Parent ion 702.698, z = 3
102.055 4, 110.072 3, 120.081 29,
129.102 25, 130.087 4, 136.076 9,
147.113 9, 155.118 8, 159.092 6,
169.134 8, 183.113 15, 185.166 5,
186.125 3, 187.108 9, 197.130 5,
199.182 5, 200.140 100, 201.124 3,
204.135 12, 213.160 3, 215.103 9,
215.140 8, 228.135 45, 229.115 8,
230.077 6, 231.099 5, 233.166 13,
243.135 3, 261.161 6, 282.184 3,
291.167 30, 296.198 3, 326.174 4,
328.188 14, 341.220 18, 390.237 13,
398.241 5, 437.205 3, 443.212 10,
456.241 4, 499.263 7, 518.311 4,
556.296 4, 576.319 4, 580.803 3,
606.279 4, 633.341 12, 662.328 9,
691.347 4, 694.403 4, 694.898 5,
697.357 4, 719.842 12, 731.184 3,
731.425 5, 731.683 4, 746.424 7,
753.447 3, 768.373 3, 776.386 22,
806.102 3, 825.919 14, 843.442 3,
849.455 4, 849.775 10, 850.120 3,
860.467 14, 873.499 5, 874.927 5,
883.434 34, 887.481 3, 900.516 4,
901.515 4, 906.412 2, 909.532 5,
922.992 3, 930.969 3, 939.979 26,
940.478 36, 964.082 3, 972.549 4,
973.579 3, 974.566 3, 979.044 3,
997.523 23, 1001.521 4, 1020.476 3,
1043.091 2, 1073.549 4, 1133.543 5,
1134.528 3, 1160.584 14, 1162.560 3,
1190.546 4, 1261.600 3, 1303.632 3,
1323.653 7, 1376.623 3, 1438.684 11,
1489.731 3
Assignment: NLIDVLDYYHNLGWVSGK
Match confidence: 99%
Alternatives: none
Elemental formula: C98H144N24O28; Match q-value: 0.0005; Order not fixed by the main ion series: N1-L2
Peak annotations:
- 110.07: Imm-H
- 129.10: y1-H2O
- 130.09: y1-NH3
- 136.08: Imm-Y
- 147.11: y1
- 159.09: Imm-W
- 185.17: internal VL-CO
- 186.13: y2-H2O
- 187.11: y2-NH3
- 200.14: a2
- 204.14: y2
- 213.16: internal VL
- 215.10: internal DV
- 228.14: b2
- 291.17: y3
- 328.19: internal IDV
- 341.22: b3
- 390.24: y4
- 456.24: b4
- 499.26: y9²⁺
- 576.32: y5
- 580.80: y10²⁺
- 633.34: y6
- 662.33: y11²⁺
- 719.84: y12²⁺
- 746.42: y7
- 776.39: y13²⁺
- 825.92: y14²⁺
- 843.44: y8-NH3
- 860.47: y8
- 874.93: y15-NH3²⁺
- 883.43: y15²⁺
- 930.97: y16-H2O²⁺
- 939.98: y16²⁺
- 940.48: y16²⁺ M+1
- 997.52: y9
- 1160.58: y10
- 1323.65: y11
- 1438.68: y12

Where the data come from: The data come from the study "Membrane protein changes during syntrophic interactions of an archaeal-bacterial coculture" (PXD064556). Species in the dataset: Nitratidesulfovibrio vulgaris str. Hildenborough and Methanococcus maripaludis S2. Sample conditions: treatment: monoculture; material: whole cells; medium: CCMA medium, anaerobic, 37 °C; time: stationary phase. Proteins were subjected to digestion with trypsin. Fragmentation was carried out by HCD, with Orbitrap Exploris 480 as the instrument.